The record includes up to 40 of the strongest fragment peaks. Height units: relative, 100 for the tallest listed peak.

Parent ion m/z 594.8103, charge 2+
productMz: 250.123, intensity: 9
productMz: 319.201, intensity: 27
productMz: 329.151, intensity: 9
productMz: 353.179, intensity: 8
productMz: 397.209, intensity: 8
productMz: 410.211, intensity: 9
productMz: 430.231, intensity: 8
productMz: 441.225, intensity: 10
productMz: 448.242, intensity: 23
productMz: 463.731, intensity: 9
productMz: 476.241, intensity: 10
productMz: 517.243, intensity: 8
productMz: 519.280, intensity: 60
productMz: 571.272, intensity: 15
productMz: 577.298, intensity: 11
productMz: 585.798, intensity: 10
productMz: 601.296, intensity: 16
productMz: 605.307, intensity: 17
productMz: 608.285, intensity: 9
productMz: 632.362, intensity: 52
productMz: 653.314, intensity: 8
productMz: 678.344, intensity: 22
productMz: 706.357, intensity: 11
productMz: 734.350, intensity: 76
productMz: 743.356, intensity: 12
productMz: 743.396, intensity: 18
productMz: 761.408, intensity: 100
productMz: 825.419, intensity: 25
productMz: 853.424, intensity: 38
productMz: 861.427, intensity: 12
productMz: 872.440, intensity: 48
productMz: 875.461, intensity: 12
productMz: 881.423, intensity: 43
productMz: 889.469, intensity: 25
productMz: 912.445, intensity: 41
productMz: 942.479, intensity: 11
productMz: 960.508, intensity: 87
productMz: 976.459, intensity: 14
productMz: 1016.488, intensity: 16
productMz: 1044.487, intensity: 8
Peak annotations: y3 319.201; y4 448.242; y5 519.280; y6 632.362; y7 761.408; y8 889.469; y9 960.508; y4-H2O 430.231; y7-H2O 743.396; y8-NH3 872.440; b4-H2O 410.211; b6-NH3 653.314
Proposed peptides:
  EVAQELAETAK: secure, 99%
Modified residues: none; Theoretical neutral mass: 1187.6034 Da; Mass error: +2.2 ppm; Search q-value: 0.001; From protein: Fructose-bisphosphate aldolase 2 (ALDO2, P49577); Location: 17-27; Neutral mass: 1187.606 Da; Residues whose order the peaks leave open: E1-V2, T9-K11

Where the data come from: The protein sample was treated with trypsin for digestion. Instrument of acquisition: timsTOF Pro.